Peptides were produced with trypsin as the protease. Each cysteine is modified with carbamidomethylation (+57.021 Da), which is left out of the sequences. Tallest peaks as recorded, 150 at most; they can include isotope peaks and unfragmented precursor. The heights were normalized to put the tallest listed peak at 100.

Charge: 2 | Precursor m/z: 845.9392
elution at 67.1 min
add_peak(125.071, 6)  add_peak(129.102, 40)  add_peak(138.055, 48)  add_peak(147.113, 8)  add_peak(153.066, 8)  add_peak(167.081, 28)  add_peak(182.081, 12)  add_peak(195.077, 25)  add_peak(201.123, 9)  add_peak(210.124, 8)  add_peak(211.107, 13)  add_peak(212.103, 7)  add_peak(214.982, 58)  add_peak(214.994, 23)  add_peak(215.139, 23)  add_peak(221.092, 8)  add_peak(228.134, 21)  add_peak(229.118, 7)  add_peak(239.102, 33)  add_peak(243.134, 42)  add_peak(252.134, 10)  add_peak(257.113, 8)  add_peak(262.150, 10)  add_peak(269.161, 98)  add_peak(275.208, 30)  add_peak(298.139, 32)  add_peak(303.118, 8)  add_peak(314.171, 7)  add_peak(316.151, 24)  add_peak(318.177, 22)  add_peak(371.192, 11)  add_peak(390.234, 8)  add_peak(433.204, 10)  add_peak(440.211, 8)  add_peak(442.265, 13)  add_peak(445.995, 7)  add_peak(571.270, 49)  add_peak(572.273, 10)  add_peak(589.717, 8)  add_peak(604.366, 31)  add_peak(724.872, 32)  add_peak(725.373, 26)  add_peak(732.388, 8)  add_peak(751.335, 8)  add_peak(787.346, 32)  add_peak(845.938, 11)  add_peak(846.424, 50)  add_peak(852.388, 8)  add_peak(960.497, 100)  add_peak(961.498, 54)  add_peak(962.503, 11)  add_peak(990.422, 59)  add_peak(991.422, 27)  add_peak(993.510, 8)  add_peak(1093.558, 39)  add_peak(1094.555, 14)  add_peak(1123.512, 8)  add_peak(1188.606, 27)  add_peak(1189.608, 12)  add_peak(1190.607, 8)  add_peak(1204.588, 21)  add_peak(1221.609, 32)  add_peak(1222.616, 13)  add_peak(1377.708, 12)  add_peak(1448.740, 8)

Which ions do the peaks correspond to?
y1-18 129.102, y1 147.113, a2 215.139, internal AGV 228.134, b2 243.134, y2 275.208, b3 314.171, b4 371.192, y3 390.234, y5 604.366, y13^2 724.872, y13^2+i 725.373, parent^2 845.938, y9 1093.558, y9+i 1094.555, y10-17 1204.588, y10 1221.609, y10+i 1222.616, y12 1377.708, y13 1448.740

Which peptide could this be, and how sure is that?
* LEAGVQTCEVTLDKK - 0.99

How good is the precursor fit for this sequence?
The theoretical value, m/z 845.9376, yields a relative error of +1.8 ppm.

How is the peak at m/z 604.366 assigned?
That peak, m/z 604.366, is y5: the last 5 residues (TLDKK), charge 1+.